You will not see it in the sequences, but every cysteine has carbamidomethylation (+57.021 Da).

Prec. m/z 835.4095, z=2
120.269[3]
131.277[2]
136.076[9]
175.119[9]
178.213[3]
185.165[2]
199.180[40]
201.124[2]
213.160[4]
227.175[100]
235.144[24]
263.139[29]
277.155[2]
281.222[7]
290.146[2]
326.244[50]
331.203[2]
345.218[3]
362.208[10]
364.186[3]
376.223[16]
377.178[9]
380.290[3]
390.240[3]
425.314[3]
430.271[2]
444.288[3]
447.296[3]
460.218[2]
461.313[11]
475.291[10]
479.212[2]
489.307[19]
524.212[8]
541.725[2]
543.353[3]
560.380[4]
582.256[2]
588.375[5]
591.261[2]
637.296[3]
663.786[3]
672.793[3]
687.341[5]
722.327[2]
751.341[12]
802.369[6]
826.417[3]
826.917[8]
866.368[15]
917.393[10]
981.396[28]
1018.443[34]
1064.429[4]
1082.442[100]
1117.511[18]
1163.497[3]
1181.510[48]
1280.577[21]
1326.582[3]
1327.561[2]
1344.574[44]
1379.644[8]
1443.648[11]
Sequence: LLVYVTDDNLM[+15.9949]SDR
Certainty: confident
Mods: oxidation on M11; Elemental formula: C71H116N18O26S; Monoisotopic mass: 1668.8029 Da; Precursor mass error: +0.9 ppm; Backbone bonds with an ion: 12 of 13; Precursor neutral mass: 1668.804 Da
Fragment annotation:
136.076 immonium Y
175.119 y1
185.165 int. LV-CO
199.180 a2
201.124 int. VT
213.160 int. LV
227.175 b2
235.144 int. VY-CO
263.139 int. VY
290.146 y2
326.244 b3
362.208 int. VYV
364.186 int. YVT
376.223 int. LVY
377.178 y3
460.218 y4-CH4SO
461.313 a4
475.291 int. LVYV
479.212 int. YVTD
489.307 b4
524.212 y4
541.725 y9++
560.380 a5
582.256 y10-H2O++
588.375 b5
591.261 y10++
637.296 y5
663.786 y11-H2O++
672.793 y11++
687.341 y6-CH4SO
722.327 y12++
751.341 y6
802.369 y7-CH4SO
866.368 y7
917.393 y8-CH4SO
981.396 y8
1018.443 y9-CH4SO
1064.429 y9-H2O
1082.442 y9
1117.511 y10-CH4SO
1163.497 y10-H2O
1181.510 y10
1280.577 y11-CH4SO
1344.574 y11
1379.644 y12-CH4SO
1443.648 y12

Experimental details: Experimental condition: run type: standard; material: synthetic tryptic peptide pool. The fragmentation method was HCD, and the measurements were made on Orbitrap Fusion ETD. These are synthetic peptides, not a digest.